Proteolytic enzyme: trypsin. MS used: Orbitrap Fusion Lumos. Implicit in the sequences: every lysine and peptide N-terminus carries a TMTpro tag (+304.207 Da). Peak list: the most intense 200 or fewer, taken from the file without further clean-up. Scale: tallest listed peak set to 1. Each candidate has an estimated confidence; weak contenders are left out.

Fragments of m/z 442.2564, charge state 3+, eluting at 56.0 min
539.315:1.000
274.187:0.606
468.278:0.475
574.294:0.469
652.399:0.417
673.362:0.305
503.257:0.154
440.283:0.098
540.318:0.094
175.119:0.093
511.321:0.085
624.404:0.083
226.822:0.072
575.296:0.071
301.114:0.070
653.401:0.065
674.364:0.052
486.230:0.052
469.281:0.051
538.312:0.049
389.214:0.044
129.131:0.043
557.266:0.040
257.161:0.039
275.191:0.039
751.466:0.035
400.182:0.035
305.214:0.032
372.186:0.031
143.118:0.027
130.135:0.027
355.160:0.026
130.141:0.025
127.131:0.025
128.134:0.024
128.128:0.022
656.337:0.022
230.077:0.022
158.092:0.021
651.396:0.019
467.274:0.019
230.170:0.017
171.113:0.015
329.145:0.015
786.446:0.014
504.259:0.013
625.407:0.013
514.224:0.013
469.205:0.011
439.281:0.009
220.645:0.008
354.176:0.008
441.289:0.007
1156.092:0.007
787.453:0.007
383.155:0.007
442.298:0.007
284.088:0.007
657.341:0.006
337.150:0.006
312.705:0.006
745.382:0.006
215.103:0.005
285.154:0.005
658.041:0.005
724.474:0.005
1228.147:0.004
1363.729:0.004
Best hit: YAIVANDVR
Assignment confidence: 0.99
Modified residues: only the fixed ones
Calculated monoisotopic mass: 1323.7471 Da
Precursor error: +0.2 ppm
Share of listed intensity explained: 94%
Stretches of unproven order: none
Ion assignments: 127.131 tag reporter, 128.128 tag reporter, 128.134 tag reporter, 129.131 tag reporter, 130.135 tag reporter, 130.141 tag reporter, 143.118 VA-28 internal, 158.092 y1-17, 171.113 VA internal, 175.119 y1, 215.103 DV internal, 230.077 ND internal, 257.161 y2-17, 274.187 y2, 275.191 y2 isotope, 285.154 VAN internal, 301.114 AND internal, 305.214 whole tag, 329.145 NDV internal, 372.186 y3-17, 389.214 y3, 400.182 VAND internal, 440.283 a1, 441.289 a1 isotope, 468.278 b1, 469.281 b1 isotope, 486.230 y4-17, 503.257 y4, 504.259 y4 isotope, 511.321 a2, 539.315 b2, 540.318 b2 isotope, 557.266 y5-17, 574.294 y5, 575.296 y5 isotope, 624.404 a3, 625.407 a3 isotope, 652.399 b3, 653.401 b3 isotope, 656.337 y6-17, 657.341 y6-17 isotope, 673.362 y6, 674.364 y6 isotope, 751.466 b4, 786.446 y7, 787.453 y7 isotope